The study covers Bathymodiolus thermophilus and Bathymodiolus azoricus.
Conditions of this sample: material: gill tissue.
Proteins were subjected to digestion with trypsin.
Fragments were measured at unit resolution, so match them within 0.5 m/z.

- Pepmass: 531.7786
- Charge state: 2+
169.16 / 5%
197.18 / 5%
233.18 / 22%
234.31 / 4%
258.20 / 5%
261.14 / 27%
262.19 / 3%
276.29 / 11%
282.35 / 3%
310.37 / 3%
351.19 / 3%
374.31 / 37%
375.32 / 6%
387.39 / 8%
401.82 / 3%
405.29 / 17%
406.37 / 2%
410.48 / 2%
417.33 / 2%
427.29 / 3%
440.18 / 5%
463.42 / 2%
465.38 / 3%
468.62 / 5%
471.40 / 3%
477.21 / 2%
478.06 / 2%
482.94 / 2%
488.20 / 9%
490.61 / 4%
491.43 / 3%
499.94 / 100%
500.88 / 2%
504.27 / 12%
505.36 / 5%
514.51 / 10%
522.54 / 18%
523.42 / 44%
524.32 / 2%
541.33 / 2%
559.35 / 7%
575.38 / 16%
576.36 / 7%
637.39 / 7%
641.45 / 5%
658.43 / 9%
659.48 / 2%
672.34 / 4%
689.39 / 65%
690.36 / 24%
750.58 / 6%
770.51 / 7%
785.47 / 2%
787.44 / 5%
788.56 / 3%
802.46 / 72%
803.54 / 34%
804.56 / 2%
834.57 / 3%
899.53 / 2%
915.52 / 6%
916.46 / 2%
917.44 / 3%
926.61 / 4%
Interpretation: M(ox)LLNAVEEK
Probability: 99%
Could also be: none found
Mods: oxidation on M1
Molecular formula: C45H79N11O16S
Theoretical neutral mass: 1061.5427 Da
Precursor mass error: -0.0 ppm
Bonds covered: 8 of 8
Residues whose order the peaks leave open: none
Peak assignments:
233.18	a2
258.20	y2-18
261.14	b2
276.29	y2
374.31	b3
375.32	b3 M+1
405.29	y3
406.37	y3 M+1
488.20	b4
504.27	y4
505.36	y4 M+1
522.54	p-18^2+
541.33	b5-18
559.35	b5
575.38	y5
576.36	y5 M+1
641.45	b6-17
658.43	b6
659.48	b6 M+1
672.34	y6-17
689.39	y6
690.36	y6 M+1
770.51	b7-17
785.47	y7-17
787.44	b7
788.56	b7 M+1
802.46	y7
803.54	y7 M+1
899.53	b8-17
915.52	y8
916.46	b8